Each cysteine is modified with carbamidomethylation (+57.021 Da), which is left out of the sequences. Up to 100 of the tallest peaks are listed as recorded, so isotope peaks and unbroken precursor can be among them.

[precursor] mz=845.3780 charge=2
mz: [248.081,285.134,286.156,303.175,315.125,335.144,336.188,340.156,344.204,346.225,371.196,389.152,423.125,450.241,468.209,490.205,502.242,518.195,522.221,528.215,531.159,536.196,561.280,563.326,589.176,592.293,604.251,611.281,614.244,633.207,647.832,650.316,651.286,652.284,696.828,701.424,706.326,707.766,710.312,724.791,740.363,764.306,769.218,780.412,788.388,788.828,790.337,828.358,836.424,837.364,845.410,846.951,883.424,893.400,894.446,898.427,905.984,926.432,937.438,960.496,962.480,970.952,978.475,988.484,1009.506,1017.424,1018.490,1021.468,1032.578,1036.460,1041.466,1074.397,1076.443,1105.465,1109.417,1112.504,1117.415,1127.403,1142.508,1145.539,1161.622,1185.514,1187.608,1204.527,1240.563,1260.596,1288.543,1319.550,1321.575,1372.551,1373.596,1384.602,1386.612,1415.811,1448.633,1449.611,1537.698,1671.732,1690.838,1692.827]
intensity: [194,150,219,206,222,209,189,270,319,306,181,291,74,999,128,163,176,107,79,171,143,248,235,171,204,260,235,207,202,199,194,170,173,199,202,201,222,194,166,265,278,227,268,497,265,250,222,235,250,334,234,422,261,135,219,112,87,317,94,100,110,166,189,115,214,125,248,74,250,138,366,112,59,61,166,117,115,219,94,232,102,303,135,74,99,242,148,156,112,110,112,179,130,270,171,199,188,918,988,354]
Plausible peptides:
1. LQEDYDM(+15.99)ESLFQR	confident, 99%
Modifications: oxidation on M7
Matched intensity: 18%
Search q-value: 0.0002
Species: Mus musculus
Assigned peaks: [(303.175, "y2"), (371.196, "b3"), (450.241, "y3"), (468.209, "b4-H2O"), (563.326, "y4"), (724.791, "y11 2+"), (764.306, "b6"), (788.828, "y12 2+"), (926.432, "y7"), (1041.466, "y8"), (1109.417, "b9-H2O"), (1127.403, "b9"), (1204.527, "y9"), (1319.550, "y10"), (1384.602, "y11-CH4SO")]

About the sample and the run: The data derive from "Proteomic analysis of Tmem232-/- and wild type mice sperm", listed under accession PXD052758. The origin of the sample is Mus musculus. Recorded for this sample: material: sperm from caudal epididymis; time: 8 weeks old; multiplexed genotypes: Tmem232 knockout and wild type. Proteins were cut into peptides with trypsin. Data were collected on timsTOF Pro. These are deconvoluted peaks, so an ion of higher charge, the precursor included, can appear at its 1+ m/z.